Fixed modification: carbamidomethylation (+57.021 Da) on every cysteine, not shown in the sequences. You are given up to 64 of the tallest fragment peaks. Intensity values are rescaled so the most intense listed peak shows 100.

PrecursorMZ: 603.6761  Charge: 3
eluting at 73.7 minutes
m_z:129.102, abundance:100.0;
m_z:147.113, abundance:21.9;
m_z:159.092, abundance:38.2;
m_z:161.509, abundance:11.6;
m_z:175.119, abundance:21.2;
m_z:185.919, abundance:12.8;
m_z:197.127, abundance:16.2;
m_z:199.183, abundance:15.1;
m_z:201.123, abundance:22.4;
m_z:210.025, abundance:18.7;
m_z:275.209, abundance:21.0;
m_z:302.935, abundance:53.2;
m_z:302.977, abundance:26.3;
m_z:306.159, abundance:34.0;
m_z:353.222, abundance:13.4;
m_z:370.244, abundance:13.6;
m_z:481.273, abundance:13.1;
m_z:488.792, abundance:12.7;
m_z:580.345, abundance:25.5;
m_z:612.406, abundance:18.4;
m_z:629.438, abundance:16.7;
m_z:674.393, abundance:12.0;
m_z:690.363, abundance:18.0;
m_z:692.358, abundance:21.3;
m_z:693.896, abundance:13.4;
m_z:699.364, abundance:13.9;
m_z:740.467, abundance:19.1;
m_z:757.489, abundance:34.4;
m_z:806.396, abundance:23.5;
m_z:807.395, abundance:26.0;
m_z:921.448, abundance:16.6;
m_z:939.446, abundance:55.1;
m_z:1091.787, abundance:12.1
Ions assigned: y(1)-H2O at 129.102; b(8) at 939.446; y(6) at 757.489; b(7)-NH3 at 807.395; b(5) at 580.345; b(7)-H2O at 806.396; y(1) at 147.113; b(6)-NH3 at 692.358; y(2) at 275.209; y(6)-NH3 at 740.467; y(5)-NH3 at 612.406; y(5) at 629.438; b(8)-H2O at 921.448; a(2) at 197.127; int IKQ at 370.244; b(3) at 353.222; b(4) at 481.273
Candidates, best first:
  (pyro)-QIKQVEDDIQQLLKK [near certain]
Modifications: cyclisation to pyroglutamate on the N-terminus | Precursor error: +1.2 ppm | Share of listed intensity explained: 58% | Cleavages seen: 8 of 14 | Source protein: 26S proteasome regulatory subunit 7 (PSMC2, P35998) | Species: Homo sapiens | Residues the ladder does not order: Q1-K3, E6-D8, Q11-L13

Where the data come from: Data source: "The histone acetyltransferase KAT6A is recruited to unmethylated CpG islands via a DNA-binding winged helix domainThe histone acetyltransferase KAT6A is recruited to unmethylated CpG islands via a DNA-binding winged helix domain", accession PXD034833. Derived from Homo sapiens. Sample conditions: strain: HEK293; material: cells; extract: FLAG immunoprecipitation. The proteins were cleaved with trypsin. Acquired on Q Exactive HF with HCD.